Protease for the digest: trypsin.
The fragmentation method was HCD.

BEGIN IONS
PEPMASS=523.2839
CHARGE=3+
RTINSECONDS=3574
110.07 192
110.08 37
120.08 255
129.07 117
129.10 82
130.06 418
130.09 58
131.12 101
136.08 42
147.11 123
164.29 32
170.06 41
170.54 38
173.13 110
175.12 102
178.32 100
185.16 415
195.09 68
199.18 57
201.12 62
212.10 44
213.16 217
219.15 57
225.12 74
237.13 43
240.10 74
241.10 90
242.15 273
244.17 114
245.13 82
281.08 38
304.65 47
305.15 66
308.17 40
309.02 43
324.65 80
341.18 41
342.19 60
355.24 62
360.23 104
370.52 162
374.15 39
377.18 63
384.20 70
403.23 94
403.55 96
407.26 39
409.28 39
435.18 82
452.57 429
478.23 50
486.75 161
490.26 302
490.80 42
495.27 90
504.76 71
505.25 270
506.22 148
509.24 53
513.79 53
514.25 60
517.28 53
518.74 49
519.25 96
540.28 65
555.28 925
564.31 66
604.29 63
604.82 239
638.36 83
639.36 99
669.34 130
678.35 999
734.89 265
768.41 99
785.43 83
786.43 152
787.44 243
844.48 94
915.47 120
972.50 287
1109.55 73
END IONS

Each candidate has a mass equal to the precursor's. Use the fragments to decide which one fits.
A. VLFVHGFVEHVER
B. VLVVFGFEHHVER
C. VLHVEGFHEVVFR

A
b and y ions matched to peaks: 15 for A, 6 for B and 5 for C.

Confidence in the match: 0.99
What each peak is:
175.12: y1 +R
403.23: y3 +VE
540.28: y4 +H
669.34: y5 +E
768.41: y6 +V
915.47: y7 +F
972.50: y8 +G
486.75: y8^2
1109.55: y9 +H
555.28: y9^2
604.82: y10^2 +V
403.55: y10^3
678.35: y11^2 +F
452.57: y11^3
734.89: y12^2 +L
490.26: y12^3
213.16: b2 +VL
360.23: b3 +F
478.23: y8-NH3^2
185.16: a2
517.28: p-H2O^3
195.09: int HG
237.13: int VH
110.07: immonium H
120.08: immonium F